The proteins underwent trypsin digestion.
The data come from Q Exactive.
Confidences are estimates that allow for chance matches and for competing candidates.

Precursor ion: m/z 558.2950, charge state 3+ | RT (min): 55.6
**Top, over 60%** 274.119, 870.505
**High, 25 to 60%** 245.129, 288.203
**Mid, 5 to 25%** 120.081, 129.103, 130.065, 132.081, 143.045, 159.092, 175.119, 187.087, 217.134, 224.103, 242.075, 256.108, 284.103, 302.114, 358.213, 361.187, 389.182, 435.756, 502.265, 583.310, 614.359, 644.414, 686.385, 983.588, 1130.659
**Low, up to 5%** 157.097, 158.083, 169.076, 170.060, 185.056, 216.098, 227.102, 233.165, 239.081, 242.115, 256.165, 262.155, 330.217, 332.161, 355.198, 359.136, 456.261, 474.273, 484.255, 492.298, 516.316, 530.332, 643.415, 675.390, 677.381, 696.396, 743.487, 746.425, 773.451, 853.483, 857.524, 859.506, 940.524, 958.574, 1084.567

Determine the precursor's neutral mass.
First m/z − 1.00728, then × 3: 1671.863 Da.

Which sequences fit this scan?
DWGSPFIPEKLDLR (prob. 0.99)

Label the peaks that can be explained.
y(1) = 175.119, y(2) = 288.203, y(4) = 516.316, y(5) = 644.414, y(6) = 773.451, y(7) = 870.505, y(7)²⁺ = 435.756, y(8) = 983.588, y(8)²⁺ = 492.298, y(9) = 1130.659, y(10)²⁺ = 614.359, y(12)²⁺ = 686.385, b(2) = 302.114, b(3) = 359.136, y(7)-NH3 = 853.483, y(12)-H2O²⁺ = 677.381, b(2)-H2O = 284.103, a(2) = 274.119, internal-PF-CO = 217.134, internal-GSP-H2O = 224.103, internal-PE = 227.102, internal-GSP = 242.115, internal-PF = 245.129, internal-SPF = 332.161, internal-PEK = 355.198, internal-PFI = 358.213, internal-GSPF = 389.182, internal-PEKLD = 583.310, internal-PEKLDL = 696.396, imm. F = 120.081, imm. W = 159.092

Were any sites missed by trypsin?
The sequence shows 1: after K10.

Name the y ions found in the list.
y1, y2, y4, y5, y6, y7, y8, y9, y10 and y12.

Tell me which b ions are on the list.
b2 and b3.